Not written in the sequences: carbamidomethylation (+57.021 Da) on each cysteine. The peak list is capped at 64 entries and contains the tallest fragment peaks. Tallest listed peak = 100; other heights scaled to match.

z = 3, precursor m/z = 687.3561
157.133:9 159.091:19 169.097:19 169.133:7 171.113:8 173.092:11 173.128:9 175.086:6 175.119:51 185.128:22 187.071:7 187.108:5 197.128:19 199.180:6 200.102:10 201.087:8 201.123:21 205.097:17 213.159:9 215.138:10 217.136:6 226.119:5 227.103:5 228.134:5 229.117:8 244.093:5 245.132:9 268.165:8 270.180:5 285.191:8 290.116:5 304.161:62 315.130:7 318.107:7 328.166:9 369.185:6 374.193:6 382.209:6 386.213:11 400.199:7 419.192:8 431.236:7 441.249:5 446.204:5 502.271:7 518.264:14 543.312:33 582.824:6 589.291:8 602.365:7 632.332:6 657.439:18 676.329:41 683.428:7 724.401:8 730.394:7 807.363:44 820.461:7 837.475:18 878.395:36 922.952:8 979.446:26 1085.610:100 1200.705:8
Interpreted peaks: 304.161 [y2] | 175.119 [y1] | 807.363 [y7] | 676.329 [y6] | 878.395 [y8] | 979.446 [y9] | 837.475 [b9] | 518.264 [y4] | 200.102 [b3] | 589.291 [y5] | 419.192 [y3] | 724.401 [b8] | 820.461 [b9-NH3] | 441.249 [int(PVIM)] | 290.116 [int(AMS)]
Suggested sequence: AAGLNTPVIMLTAMSAVDER, 0.99
Modifications: none
Calculated mass: 2059.0442 Da
Share of listed intensity explained: 38%
Cleavages seen: 12 of 19
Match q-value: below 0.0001
Residues the ladder does not order: A1-G3, L4-V8, M10-L11

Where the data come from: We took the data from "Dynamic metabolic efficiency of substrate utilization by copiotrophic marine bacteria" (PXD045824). Species in the dataset: Alteromonas macleodii and Ruegeria pomeroyi DSS-3. Experimental condition: strain: DSS-3; material: cells; medium: acetate. Proteolysis was carried out with trypsin. For these measurements the instrument was Orbitrap Fusion.